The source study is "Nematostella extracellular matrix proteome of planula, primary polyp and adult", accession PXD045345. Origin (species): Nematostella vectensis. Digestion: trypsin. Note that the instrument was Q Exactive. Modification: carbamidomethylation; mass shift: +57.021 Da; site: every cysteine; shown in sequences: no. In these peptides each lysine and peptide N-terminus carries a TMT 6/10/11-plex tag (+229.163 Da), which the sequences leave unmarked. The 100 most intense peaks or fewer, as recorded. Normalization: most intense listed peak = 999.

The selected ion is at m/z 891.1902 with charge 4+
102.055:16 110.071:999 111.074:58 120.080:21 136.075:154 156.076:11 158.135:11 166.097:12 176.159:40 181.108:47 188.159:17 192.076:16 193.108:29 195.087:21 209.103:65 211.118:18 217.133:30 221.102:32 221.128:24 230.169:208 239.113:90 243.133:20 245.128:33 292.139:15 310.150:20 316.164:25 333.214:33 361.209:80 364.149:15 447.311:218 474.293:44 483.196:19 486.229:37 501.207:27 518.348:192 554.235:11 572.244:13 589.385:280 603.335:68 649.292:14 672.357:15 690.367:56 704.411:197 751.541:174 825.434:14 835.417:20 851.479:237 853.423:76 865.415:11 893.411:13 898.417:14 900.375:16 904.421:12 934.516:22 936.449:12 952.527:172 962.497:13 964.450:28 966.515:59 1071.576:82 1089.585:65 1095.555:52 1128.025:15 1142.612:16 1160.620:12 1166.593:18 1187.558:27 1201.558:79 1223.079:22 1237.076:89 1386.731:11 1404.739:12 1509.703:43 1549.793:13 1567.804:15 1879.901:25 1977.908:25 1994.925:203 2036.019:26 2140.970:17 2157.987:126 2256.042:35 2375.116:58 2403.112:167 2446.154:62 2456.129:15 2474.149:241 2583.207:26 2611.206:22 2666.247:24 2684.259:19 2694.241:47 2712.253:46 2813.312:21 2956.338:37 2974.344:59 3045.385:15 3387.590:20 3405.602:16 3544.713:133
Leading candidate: MLESYLEANNDVRDDYPFAHTFDAAAK
Confidence: 99%
Modified residues: only the fixed ones | Chemical formula: C153[13C]8H239N37[15N]2O50S | Calculated monoisotopic mass: 3560.7288 Da | Explained intensity: 75% | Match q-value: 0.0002 | Protein: Protein disulfide-isomerase (NEMVEDRAFT_v1g193399, A7STM8) | Organism: Nematostella vectensis | Residues the ladder does not order: N9-D11, V12-D14, A26-K27
Assignments:
y(2) 447.311
y(3) 518.348
y(4) 589.385
y(5) 704.411
y(6) 851.479
y(7) 952.527
y(8) 1089.585
y(9) 1160.620
y(11) 1404.739
y(12) 1567.804
b(1) 361.209
b(2) 474.293
b(3) 603.335
b(4) 690.367
b(5) 853.423
b(6) 966.515
b(7) 1095.555
b(8) 1166.593
b(11) 1509.703
b(14) 1879.901
b(15) 1994.925
b(16) 2157.987
b(17) 2+ 1128.025
b(18) 2+ 1201.558
b(19) 2+ 1237.076
b(21) 3+ 904.421
y(7)-H2O 934.516
y(8)-H2O 1071.576
y(9)-H2O 1142.612
y(11)-H2O 1386.731
y(12)-H2O 1549.793
b(4)-H2O 672.357
b(5)-H2O 835.417
b(15)-NH3 1977.908
b(16)-NH3 2140.970
b(19)-NH3 2456.129
b(21)-NH3 2694.241
b(23)-NH3 2956.338
a(1) 333.214
a(5) 825.434
AH-CO internal 181.108
AH internal 209.103
HT-CO internal 211.118
PF-CO internal 217.133
HT-H2O internal 221.102
HT internal 239.113
LE internal 243.133
PF internal 245.128
AHT-H2O internal 292.139
AHT internal 310.150
PFA internal 316.164
TFD internal 364.149
DVRD internal 486.229
HTFD internal 501.207
E immonium 102.055
H immonium 110.071
F immonium 120.080
Y immonium 136.075
intact tag 230.169
H immonium M+1 111.074